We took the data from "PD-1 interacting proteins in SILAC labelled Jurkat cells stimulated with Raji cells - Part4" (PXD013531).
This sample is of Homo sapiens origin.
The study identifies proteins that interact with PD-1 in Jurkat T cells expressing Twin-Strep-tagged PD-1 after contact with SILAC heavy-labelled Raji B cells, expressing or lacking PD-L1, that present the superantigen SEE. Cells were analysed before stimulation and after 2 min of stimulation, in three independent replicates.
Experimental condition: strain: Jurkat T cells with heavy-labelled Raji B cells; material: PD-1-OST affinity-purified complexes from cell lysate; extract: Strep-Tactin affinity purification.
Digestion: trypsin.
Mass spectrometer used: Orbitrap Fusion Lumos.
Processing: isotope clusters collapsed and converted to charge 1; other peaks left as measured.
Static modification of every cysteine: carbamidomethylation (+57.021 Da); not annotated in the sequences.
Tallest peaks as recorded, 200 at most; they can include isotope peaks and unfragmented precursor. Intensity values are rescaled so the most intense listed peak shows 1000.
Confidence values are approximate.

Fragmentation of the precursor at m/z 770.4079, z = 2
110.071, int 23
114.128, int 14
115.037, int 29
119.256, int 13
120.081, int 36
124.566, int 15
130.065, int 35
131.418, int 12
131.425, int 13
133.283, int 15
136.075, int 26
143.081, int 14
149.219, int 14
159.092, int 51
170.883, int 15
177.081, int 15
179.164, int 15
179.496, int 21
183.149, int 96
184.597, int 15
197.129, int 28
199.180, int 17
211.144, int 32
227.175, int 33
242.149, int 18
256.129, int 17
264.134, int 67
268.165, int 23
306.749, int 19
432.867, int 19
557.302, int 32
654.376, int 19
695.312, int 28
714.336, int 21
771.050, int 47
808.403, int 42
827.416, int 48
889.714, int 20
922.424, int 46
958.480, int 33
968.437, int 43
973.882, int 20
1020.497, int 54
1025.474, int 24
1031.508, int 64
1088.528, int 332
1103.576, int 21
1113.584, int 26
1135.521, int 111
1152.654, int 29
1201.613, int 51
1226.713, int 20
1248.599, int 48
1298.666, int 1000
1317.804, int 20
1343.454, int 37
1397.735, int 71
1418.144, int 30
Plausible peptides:
1) AAVPLGGFLCNVADK[Label:13C(6)15N(2)] - very strong
Mods: a heavy SILAC label on K15
Chemical formula: C62[13C]6H110N16[15N]2O20S
Precursor error: +0.4 ppm
Intensity explained: 59%
Bonds covered: 7 of 14
Source protein: FAST kinase domain-containing protein 5, mitochondrial (FASTKD5, Q7L8L6)
Protein positions: 661-675
Protein's organism: Homo sapiens
Measured neutral mass: 1538.801 Da
Peak labels: 120.081 = imm(F), 143.081 = b2, 183.149 = PL-CO internal, 197.129 = VP internal, 211.144 = PL internal, 242.149 = b3, 268.165 = AVP internal, 714.336 = y6, 827.416 = y7, 1031.508 = y9, 1088.528 = y10, 1201.613 = y11, 1298.666 = y12, 1397.735 = y13